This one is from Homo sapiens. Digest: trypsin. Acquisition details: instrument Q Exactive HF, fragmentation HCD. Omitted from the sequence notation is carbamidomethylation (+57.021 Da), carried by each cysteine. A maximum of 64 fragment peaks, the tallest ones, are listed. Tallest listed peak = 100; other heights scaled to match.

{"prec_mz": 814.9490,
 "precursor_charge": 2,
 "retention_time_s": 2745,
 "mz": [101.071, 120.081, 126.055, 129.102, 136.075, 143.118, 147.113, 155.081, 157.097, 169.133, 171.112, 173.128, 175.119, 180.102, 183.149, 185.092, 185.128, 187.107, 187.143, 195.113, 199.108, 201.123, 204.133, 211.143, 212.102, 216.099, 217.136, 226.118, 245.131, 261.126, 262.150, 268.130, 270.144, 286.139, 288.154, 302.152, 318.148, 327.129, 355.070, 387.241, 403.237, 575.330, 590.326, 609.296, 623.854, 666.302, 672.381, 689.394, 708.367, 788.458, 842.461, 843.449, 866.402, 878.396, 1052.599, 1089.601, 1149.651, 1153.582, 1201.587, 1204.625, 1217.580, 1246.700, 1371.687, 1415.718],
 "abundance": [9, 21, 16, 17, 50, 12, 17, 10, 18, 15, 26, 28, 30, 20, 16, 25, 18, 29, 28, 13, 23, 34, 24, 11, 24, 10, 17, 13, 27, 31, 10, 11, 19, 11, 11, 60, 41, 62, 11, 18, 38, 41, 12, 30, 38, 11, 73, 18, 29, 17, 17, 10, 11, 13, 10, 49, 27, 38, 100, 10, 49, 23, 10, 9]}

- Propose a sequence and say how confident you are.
  TPSPPPPIPEDIALGK
Assignment confidence: 99%

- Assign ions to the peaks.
  129.10  y1-H2O+
147.11  y1+
171.11  a2+
187.11  y2-NH3+
199.11  b2+
204.13  y2+
268.13  b3-H2O+
286.14  b3+
575.33  y11++
623.85  y12++
672.38  y13++
842.46  y8+
1052.60  y10+
1149.65  y11+
1246.70  y12+